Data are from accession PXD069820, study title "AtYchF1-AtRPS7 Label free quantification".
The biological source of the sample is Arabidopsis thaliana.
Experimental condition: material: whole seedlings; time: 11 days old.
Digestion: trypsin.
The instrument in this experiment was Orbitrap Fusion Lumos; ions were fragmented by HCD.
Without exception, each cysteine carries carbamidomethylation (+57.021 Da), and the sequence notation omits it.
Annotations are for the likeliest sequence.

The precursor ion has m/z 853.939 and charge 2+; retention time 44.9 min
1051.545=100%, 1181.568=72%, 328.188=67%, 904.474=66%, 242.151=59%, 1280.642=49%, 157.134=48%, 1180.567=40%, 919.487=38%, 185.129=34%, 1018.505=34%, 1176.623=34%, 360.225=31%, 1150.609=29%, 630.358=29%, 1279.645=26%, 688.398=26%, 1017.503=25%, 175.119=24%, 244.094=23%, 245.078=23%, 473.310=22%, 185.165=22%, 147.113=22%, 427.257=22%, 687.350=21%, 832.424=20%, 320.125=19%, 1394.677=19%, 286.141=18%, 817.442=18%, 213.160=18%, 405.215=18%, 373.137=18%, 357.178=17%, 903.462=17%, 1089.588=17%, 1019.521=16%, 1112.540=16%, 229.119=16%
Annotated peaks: 147.113 y1 +K; 360.225 y3 +NV; 473.310 y4 +L; 688.398 y6 +SQ; 817.442 y7 +E; 904.474 y8 +S; 1051.545 y9 +F; 1150.609 y10 +V; 1279.645 y11 +E; 1394.677 y12 +D; 185.129 b2 +AL; 242.151 b3 +G; 157.134 a2; 244.094 int GAD; 245.078 int DE; 357.178 int LGAD; 373.137 int GADE
Proposed peptide: ALGADEVFSESQLNVK
Confidence: 90%
Modified residues: none
Formula: C74H119N19O27
Matched intensity: 47%
Backbone bonds with an ion: 12 of 15
Protein: Enoyl-[acyl-carrier-protein] reductase, mitochondrial (At3g45770, Q8LCU7)
Residues: 232-247
Protein's organism: Arabidopsis thaliana
Stretches of unproven order: A1-L2, S11-Q12, N14-V15
Another precursor seems to contribute: IDGFVSGIGTGGTITGAGK [z=2] - 229.119 b2; 286.141 b3; 919.487 y11; 1089.588 y13; 1176.623 y14